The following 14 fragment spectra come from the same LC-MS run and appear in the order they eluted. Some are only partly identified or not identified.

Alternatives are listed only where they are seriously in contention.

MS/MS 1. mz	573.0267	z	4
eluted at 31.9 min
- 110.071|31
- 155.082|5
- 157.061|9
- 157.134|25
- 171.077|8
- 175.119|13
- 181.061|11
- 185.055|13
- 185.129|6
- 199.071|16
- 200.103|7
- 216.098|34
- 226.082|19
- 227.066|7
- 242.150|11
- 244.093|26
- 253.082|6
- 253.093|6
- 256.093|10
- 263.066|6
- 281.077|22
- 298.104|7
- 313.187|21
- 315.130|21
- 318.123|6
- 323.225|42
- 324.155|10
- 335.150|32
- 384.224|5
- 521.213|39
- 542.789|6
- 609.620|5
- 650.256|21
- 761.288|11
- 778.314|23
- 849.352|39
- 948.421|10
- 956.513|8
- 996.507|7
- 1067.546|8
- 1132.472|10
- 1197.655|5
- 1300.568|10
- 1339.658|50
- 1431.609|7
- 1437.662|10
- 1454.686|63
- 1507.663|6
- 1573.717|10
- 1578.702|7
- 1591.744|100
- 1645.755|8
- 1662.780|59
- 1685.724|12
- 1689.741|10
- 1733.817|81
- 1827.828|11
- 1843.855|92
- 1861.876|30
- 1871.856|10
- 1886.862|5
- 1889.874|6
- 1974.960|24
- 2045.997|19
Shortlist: not identified

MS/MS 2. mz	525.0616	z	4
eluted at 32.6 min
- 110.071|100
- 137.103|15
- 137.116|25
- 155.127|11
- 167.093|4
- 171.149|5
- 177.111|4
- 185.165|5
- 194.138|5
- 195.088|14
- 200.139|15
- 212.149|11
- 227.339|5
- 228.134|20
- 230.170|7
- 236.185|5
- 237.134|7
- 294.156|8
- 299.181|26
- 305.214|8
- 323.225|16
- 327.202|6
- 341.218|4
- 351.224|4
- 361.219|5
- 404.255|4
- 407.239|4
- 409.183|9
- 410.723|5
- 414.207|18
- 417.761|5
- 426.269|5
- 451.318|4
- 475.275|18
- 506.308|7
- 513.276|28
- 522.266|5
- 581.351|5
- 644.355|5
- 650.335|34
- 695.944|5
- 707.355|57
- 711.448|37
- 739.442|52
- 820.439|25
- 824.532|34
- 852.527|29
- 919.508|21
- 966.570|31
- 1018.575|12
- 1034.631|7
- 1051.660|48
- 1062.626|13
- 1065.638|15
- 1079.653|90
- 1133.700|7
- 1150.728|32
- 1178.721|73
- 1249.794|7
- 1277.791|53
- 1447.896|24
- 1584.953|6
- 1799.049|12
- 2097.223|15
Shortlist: no reliable match

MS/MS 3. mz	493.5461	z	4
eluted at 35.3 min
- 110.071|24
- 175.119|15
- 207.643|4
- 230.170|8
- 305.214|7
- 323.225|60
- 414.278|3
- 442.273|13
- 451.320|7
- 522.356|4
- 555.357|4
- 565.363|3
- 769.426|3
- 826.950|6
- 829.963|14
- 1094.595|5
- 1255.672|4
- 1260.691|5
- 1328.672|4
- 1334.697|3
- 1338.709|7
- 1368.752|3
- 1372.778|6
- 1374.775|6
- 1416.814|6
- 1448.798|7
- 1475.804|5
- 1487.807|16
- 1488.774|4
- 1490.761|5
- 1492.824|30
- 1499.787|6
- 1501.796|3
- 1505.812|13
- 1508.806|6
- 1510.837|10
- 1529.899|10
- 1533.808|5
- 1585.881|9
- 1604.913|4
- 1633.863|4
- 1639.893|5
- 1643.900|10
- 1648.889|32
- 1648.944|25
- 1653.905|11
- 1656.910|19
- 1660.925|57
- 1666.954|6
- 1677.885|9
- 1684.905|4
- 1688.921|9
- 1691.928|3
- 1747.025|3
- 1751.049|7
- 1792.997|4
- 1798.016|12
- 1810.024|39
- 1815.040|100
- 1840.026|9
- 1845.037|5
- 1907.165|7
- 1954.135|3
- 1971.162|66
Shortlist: unknown

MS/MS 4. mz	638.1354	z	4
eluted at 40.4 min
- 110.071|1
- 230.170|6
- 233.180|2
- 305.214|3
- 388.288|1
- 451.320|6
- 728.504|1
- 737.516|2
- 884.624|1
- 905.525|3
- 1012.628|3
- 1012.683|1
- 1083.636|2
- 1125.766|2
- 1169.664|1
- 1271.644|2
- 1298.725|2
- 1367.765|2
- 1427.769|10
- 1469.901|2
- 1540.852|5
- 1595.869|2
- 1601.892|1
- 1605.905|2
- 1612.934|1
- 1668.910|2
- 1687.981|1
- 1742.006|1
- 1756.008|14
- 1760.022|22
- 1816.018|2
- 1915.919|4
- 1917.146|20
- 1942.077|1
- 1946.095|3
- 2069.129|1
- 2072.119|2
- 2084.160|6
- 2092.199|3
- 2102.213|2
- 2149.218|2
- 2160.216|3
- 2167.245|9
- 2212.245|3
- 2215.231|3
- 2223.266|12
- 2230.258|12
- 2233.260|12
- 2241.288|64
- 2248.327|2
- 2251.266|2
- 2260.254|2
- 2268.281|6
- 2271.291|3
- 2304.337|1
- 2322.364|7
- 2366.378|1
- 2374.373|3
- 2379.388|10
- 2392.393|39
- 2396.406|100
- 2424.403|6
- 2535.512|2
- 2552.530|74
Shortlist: no peptide assigned

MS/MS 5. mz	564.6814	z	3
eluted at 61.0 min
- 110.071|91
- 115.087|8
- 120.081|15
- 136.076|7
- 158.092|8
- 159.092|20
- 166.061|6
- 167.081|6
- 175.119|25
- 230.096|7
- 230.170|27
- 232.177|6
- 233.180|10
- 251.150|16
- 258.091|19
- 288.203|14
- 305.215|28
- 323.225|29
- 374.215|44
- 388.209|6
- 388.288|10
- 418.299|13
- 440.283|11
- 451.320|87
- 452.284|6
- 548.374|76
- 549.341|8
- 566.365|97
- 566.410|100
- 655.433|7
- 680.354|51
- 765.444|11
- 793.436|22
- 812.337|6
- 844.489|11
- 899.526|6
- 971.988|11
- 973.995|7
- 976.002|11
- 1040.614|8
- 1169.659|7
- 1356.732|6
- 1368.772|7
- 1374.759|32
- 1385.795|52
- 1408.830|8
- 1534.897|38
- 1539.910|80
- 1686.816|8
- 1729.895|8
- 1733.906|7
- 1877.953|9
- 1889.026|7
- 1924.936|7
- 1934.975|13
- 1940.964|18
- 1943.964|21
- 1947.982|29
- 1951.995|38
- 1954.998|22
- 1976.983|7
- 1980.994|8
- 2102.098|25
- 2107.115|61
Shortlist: no reliable match

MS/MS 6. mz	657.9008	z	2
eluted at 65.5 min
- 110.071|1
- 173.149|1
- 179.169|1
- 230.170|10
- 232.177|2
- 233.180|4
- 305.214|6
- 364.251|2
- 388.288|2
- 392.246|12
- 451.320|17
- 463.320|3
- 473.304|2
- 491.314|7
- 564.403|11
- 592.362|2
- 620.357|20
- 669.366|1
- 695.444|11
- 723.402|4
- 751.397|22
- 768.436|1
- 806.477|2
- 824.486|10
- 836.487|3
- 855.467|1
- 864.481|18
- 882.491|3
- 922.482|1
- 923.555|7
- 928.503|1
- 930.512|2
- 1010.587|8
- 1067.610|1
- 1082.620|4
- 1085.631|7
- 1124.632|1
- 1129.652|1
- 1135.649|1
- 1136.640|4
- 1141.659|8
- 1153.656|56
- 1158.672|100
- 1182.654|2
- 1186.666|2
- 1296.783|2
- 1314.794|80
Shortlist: no reliable match

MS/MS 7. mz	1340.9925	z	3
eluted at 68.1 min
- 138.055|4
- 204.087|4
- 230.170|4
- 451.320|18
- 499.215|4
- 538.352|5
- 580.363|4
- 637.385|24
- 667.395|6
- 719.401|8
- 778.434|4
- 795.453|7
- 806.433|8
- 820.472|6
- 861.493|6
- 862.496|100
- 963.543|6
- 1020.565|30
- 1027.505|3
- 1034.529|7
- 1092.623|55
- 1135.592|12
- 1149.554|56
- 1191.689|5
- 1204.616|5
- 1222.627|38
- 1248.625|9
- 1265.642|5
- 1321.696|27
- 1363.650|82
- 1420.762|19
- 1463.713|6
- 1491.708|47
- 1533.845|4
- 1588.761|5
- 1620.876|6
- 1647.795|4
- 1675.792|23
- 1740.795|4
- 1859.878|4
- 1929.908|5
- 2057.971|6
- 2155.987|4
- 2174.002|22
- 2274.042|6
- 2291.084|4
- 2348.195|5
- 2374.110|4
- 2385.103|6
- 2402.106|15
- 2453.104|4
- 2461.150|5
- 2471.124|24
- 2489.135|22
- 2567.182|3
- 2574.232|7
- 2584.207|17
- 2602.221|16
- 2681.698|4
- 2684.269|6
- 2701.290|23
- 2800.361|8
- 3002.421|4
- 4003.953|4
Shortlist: none found

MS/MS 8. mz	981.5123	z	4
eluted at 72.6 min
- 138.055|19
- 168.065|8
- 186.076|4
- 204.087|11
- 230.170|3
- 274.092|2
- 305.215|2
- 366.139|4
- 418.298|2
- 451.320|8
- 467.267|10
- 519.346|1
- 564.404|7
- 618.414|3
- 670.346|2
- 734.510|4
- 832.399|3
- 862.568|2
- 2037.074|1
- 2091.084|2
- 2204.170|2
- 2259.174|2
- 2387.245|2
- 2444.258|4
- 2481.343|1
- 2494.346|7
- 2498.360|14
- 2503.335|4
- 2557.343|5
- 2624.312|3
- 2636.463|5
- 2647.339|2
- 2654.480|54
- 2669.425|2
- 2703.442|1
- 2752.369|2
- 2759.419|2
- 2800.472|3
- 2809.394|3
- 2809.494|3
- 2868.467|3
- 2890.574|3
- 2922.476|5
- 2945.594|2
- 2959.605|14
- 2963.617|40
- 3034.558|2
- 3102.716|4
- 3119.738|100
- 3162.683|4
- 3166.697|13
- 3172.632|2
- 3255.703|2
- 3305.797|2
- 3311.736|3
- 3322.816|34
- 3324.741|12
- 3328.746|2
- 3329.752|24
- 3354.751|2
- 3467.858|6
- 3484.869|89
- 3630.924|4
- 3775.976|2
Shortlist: no confident match

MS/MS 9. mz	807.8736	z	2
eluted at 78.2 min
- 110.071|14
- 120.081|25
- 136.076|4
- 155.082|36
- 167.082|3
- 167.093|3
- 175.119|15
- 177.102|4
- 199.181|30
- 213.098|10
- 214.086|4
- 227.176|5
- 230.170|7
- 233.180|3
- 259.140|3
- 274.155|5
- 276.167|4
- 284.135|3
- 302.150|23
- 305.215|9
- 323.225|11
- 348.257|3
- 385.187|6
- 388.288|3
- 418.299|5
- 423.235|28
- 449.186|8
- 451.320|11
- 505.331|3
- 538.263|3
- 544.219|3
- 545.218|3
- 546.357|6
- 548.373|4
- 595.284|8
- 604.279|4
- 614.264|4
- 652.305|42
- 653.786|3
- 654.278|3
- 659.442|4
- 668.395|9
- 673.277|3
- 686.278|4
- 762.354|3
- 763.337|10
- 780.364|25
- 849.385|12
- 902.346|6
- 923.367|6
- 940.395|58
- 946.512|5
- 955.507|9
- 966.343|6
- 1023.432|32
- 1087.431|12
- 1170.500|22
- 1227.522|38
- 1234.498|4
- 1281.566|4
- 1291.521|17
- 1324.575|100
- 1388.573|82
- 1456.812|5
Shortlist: no reliable match

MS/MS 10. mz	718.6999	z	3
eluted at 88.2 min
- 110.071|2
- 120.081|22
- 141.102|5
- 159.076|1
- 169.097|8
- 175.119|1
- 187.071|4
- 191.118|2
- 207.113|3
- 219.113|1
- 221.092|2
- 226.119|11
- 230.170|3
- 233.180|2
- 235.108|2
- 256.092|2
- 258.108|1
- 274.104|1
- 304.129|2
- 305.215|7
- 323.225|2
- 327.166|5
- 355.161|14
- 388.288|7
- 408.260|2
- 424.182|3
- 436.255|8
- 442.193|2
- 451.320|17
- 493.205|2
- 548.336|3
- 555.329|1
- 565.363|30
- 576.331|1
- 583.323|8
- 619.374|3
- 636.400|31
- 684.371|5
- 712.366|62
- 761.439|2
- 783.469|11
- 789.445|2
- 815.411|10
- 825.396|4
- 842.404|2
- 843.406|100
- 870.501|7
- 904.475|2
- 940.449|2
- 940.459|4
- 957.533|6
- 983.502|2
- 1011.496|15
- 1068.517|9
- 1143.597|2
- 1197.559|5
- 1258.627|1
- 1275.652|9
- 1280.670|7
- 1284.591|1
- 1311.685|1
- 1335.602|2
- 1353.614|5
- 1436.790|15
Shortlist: unknown

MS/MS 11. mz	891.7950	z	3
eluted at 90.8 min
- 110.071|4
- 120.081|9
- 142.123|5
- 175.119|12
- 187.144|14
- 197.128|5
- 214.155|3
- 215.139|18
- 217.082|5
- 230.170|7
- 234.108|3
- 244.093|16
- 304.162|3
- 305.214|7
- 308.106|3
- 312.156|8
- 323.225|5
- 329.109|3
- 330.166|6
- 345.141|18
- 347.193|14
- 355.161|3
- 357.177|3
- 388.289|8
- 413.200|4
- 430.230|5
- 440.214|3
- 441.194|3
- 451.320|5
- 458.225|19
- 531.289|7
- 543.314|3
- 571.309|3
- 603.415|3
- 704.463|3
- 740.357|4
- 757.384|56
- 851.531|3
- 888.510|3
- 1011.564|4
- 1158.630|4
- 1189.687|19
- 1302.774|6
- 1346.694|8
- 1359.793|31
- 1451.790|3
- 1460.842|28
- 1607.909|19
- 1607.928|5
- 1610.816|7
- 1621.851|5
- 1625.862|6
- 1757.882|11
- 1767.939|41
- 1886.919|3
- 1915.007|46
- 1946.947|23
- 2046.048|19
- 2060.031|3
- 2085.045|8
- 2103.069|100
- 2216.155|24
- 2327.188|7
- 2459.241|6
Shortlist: unassigned

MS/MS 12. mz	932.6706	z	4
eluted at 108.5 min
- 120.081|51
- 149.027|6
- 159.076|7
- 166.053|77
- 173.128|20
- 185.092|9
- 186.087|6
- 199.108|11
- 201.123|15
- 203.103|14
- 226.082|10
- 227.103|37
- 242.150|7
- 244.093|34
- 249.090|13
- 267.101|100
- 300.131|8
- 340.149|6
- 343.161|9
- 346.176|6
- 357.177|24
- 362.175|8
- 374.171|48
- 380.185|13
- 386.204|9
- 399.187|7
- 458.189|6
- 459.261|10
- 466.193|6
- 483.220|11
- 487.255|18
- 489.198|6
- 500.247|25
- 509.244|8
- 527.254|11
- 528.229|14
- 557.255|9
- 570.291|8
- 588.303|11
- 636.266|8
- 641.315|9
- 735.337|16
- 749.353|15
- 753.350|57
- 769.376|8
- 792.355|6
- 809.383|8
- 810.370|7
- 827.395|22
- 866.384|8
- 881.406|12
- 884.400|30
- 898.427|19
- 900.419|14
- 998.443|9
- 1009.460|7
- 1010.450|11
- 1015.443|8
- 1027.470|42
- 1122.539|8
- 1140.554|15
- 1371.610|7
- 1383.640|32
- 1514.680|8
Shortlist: unidentified

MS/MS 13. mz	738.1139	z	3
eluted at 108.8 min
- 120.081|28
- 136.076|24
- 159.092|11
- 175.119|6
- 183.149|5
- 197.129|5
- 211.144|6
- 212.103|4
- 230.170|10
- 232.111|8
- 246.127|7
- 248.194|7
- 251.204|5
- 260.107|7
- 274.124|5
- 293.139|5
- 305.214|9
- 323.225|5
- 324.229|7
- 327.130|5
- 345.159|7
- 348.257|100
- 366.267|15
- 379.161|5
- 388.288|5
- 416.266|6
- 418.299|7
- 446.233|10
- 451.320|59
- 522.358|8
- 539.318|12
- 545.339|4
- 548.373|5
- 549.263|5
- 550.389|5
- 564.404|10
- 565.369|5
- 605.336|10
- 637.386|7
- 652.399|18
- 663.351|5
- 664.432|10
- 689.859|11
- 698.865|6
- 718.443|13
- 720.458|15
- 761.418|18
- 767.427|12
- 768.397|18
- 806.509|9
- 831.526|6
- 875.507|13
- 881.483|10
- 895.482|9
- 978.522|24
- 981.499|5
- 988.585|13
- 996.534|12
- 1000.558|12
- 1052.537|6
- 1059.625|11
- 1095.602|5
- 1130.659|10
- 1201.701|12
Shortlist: no confident match

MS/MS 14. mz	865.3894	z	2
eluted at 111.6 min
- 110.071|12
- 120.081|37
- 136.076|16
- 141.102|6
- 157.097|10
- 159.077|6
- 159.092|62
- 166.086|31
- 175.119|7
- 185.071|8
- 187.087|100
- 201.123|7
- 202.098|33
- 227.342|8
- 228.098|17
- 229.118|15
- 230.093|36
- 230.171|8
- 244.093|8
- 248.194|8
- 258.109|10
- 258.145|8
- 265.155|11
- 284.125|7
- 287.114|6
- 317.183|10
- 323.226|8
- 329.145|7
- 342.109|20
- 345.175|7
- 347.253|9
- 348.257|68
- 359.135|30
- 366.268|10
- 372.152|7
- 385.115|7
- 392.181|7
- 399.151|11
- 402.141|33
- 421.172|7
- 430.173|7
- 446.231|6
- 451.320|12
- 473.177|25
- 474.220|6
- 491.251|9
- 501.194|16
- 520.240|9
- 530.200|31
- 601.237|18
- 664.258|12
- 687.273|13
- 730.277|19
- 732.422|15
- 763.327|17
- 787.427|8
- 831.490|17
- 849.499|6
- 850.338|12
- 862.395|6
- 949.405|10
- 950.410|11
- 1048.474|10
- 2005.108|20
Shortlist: unassigned

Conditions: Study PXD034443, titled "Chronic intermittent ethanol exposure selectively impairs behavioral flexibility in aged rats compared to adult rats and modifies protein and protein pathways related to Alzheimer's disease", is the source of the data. The origin of the sample is Rattus norvegicus. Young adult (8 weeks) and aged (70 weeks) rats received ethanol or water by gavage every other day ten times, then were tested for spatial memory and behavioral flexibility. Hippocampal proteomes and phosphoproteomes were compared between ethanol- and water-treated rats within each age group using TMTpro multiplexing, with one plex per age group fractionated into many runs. Experimental condition: material: hippocampus; time: young adult (8 weeks old at start); tmt mix: ethanol gavage and water gavage rats; fraction: 7. Protein digestion was performed with trypsin. Acquisition instrument: Q Exactive HF.